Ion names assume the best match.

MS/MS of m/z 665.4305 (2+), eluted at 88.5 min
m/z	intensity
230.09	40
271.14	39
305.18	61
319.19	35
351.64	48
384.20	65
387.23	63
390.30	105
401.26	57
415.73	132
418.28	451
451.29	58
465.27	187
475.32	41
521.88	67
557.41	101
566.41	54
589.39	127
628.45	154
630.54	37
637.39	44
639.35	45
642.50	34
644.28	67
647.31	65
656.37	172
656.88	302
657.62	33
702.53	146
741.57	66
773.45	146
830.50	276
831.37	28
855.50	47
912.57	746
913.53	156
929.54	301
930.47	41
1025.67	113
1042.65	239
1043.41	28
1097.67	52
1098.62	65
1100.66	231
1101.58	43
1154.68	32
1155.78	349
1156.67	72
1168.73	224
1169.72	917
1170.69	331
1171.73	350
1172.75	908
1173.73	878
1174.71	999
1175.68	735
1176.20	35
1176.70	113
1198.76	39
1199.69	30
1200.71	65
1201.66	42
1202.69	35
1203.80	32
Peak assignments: 401.26 [y3 +LIR] | 557.41 [y5 +GV] | 628.45 [y6 +A] | 741.57 [y7 +I] | 855.50 [y8 +N] | 912.57 [y9 +G] | 418.28 [b1 +[TMTpro]-L] | 475.32 [b2 +G] | 589.39 [b3 +N] | 702.53 [b4 +I] | 773.45 [b5 +A] | 830.50 [b6 +G] | 929.54 [b7 +V] | 1042.65 [b8 +L] | 1155.78 [b9 +I] | 271.14 [y2-NH3] | 384.20 [y3-NH3] | 1025.67 [b8-NH3] | 390.30 [a1] | 656.88 [p-H2O^2+] | 831.37 [b6 isotope] | 913.53 [y9 isotope] | 930.47 [b7 isotope] | 1156.67 [b9 isotope]
Possible sequences:
* [TMTpro]-LGNIAGVLIR (prob. 99%)
Theoretical neutral mass: 1328.8465 Da
Matched intensity: 36%
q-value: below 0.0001
Measured neutral mass: 1328.846 Da

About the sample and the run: Source organism: Streptomyces formicae. Sample conditions: material: whole-cell biomass; medium: SFM agar; time: 5 days growth. The sample was digested using trypsin. Acquisition: CID on Orbitrap Eclipse. MS2 resolution: low (0.5 m/z tolerance).